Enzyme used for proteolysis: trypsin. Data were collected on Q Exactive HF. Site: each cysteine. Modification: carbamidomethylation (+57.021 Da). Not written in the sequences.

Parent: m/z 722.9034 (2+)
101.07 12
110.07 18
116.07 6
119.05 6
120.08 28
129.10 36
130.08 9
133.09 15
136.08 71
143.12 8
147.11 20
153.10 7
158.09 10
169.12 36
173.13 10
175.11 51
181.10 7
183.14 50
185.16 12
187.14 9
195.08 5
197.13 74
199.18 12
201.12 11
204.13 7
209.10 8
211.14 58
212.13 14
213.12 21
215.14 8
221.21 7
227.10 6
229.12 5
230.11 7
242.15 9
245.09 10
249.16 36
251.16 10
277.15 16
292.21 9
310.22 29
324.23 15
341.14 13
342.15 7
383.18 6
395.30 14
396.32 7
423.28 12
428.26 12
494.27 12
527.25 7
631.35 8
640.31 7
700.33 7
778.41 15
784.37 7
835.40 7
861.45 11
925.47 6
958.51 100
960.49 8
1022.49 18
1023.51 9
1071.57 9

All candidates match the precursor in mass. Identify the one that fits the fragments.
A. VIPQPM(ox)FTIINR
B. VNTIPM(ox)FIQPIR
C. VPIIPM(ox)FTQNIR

Best fit: C
The counts of b and y ions that match are 1 for A, 0 for B and 6 for C.

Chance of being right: 0.99
Assignments:
b2+ 197.13
b3+ 310.22
F immonium 120.08
y8+ 1022.49
y6+ 778.41
Q immonium 101.07
y7-CH4SO+ 861.45
y1-NH3+ 158.09
b3-H2O+ 292.21
y5+ 631.35
y7+ 925.47